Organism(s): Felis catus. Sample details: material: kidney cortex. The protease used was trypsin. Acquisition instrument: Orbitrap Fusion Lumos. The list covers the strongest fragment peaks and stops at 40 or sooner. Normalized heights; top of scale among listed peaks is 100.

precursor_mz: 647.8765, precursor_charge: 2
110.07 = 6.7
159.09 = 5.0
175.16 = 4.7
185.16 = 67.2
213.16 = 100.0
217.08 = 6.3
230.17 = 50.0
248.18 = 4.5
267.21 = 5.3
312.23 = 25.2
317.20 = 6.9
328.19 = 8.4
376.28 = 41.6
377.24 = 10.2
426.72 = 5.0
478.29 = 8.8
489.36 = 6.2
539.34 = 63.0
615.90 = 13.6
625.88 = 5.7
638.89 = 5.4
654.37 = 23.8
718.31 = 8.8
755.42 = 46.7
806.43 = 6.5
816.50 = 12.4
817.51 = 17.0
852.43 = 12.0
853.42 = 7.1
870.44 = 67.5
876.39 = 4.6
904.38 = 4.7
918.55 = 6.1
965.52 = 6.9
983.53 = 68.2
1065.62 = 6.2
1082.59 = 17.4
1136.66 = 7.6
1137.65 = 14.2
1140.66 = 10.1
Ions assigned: 185.16 -> a2; 213.16 -> b2; 217.08 -> int. DT; 230.17 -> whole tag; 312.23 -> b3; 328.19 -> int. VLD; 376.28 -> y1; 426.72 -> y5-H2O++; 539.34 -> y2; 654.37 -> y3; 755.42 -> y4; 852.43 -> y5-H2O; 853.42 -> y5-NH3; 870.44 -> y5; 965.52 -> y6-H2O; 983.53 -> y6; 1082.59 -> y7
Match: VLVLDTDYK[+229.1629]
Confidence in the match: very strong, 99%
Runners-up: none in contention
Modified residues: a TMT 6/10/11-plex tag on K9
Calculated monoisotopic mass: 1293.7383 Da
Backbone bonds with an ion: 7 of 8
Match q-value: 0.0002
Protein: Beta-lactoglobulin (LGB, P02754)
Protein positions: 108-116
Order taken from the database: V1-L2